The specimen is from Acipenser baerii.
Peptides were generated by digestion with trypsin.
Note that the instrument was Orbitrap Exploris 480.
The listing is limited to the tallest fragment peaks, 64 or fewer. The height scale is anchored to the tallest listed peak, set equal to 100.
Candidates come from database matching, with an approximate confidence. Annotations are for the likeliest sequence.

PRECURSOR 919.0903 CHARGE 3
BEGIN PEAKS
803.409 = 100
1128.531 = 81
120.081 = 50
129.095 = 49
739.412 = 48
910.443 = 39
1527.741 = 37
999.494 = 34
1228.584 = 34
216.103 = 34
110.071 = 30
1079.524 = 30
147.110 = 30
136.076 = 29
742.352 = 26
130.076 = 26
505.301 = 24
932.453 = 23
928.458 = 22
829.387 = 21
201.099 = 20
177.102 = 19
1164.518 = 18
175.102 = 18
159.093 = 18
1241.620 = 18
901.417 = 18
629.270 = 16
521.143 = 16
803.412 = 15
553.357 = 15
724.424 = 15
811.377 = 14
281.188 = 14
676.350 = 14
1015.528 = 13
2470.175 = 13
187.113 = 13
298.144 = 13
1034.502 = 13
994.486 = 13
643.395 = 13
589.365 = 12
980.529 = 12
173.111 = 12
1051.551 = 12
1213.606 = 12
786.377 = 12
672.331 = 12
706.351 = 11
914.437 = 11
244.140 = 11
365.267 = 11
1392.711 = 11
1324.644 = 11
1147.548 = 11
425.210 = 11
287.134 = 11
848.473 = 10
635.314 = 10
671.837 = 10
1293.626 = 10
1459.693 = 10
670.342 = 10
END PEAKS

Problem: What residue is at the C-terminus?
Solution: K = lysine.

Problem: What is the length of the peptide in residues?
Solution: Residues: 24.

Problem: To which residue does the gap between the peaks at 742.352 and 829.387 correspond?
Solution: That is a gap of 87.035, so it matches serine (S) (residue mass 87.032).

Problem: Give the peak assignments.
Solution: H immonium 110.071, F immonium 120.081, Y immonium 136.076, y1 147.110, internal TNA 287.134, b5 629.270, b12++ 671.837, y6 706.351, b6 742.352, y7-NH3 786.377, y7 803.409, b7-H2O 811.377, b7 829.387, b8-H2O 910.443, y8-H2O 914.437, b8 928.458, y8 932.453, b9 999.494, y9 1079.524, b10 1128.531, b11 1241.620, b12-H2O 1324.644, b14 1527.741

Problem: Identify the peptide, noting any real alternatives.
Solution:
* AYHEQLSVAEITNAC(+45.99)FEPSNQMVK	firm

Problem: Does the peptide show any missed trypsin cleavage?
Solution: There are none.

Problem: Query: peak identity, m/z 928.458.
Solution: For m/z 928.458, the assignment is b8: the first 8 residues (AYHEQLSV), charge 1+.

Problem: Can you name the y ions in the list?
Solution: y1, y6, y7, y8 and y9.

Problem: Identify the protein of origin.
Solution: Tubulin alpha-1C chain (EOD39_8755, A0A444U2W1, Acipenser ruthenus), residues 463 to 486.